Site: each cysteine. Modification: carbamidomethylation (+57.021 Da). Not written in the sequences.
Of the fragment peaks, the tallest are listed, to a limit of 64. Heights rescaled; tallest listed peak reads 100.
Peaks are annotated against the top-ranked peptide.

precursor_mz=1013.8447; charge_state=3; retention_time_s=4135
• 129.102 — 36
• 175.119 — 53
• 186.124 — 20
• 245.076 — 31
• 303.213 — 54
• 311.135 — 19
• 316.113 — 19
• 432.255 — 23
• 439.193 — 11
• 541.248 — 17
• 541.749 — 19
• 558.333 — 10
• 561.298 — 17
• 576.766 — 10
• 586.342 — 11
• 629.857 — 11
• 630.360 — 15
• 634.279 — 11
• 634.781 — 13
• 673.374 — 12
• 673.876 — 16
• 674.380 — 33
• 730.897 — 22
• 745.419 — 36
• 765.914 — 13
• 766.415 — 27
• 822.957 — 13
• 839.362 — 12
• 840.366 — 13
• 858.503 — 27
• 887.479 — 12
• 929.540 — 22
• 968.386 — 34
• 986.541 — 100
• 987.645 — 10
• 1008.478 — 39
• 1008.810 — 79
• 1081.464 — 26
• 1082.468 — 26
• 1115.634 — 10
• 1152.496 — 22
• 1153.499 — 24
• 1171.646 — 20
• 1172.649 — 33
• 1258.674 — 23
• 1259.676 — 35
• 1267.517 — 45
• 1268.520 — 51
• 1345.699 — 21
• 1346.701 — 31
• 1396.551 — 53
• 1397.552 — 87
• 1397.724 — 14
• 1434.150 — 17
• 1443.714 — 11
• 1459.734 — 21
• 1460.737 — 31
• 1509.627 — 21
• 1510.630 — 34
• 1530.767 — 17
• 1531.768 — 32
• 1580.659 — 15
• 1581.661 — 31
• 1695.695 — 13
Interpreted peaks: 303.213 (y2) | 175.119 (y1) | 745.419 (y6) | 674.380 (y5) | 858.503 (y7) | 432.255 (y3) | 929.540 (y8) | 311.135 (b3) | 316.113 (internal-ADE) | 541.749 (b9^2 M+1) | 541.248 (b9^2) | 561.298 (y4) | 673.876 (y13^2 M+1) | 630.360 (y12^2 M+1) | 634.781 (b11^2 M+1) | 765.914 (y15^2) | 840.366 (b7 M+1) | 839.362 (b7) | 673.374 (y13^2) | 586.342 (y11^2) | 629.857 (y12^2) | 634.279 (b11^2) | 439.193 (b4) | 576.766 (b10^2)
Candidate: (pyro)-QAQQERDELADEIANSSGKGALALEEKR, probability 0.99
Modified residues: cyclisation to pyroglutamate on the N-terminus
Calculated monoisotopic mass: 3038.4905 Da
Intensity explained: 29%
Protein match: Myosin-9 (MYH9, P35579)
Protein positions: 1698-1725
Organism: Homo sapiens
Observed mass: 3038.512 Da
Order taken from the database: Q1-Q3, E5-D7, E8-L9, E12-I13, A14-N15, G18-G20

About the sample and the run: The sample is from Homo sapiens. Sample details: clinical group: histologically normal; time: fetal; material: liver; extract: basic reversed-phase peptide fractionation; method: basic reversed-phase fractionation, LTQ Orbitrap Elite; fraction: 33. Peptides were generated by digestion with trypsin. Precursors were fragmented using HCD.